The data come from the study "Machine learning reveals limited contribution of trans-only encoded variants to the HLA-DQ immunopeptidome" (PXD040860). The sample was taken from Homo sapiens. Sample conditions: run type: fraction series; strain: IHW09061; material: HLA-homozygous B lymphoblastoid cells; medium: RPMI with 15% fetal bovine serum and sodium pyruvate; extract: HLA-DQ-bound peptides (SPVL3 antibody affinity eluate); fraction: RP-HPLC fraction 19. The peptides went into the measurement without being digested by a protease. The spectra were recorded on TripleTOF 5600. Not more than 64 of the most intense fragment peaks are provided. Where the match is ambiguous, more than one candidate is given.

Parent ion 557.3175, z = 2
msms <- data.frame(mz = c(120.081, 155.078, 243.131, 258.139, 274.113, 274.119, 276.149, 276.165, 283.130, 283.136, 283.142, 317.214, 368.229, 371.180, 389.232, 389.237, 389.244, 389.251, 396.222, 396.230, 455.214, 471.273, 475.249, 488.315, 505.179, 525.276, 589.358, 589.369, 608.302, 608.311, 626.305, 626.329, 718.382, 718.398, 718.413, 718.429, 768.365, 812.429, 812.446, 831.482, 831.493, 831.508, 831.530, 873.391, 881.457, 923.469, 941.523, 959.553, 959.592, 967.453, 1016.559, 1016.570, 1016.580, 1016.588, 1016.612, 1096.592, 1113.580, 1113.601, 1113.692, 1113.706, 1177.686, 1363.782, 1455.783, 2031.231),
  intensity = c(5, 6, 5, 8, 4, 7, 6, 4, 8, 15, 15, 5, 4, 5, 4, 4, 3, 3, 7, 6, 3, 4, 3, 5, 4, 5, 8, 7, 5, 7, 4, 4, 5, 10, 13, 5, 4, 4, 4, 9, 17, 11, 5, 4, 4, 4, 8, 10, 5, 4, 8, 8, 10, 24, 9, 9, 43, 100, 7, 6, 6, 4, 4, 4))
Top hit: PGQLETVLEK, probability 99%
Modified residues: none; Calculated monoisotopic mass: 1112.6077 Da; Bond coverage: 8 of 9; Taxon: Homo sapiens; Observed mass: 1112.620 Da; Order taken from the database: E9-K10
Annotation:
m/z 155.078: b2
m/z 258.139: y2-H2O
m/z 276.149: y2
m/z 283.142: b3
m/z 368.229: a4
m/z 389.237: y3
m/z 396.222: b4
m/z 471.273: y4-NH3
m/z 488.315: y4
m/z 525.276: b5
m/z 589.358: y5
m/z 608.302: b6-H2O
m/z 626.305: b6
m/z 718.398: y6
m/z 831.482: y7
m/z 941.523: y8-H2O
m/z 959.553: y8
m/z 1016.559: y9
m/z 1113.601: precursor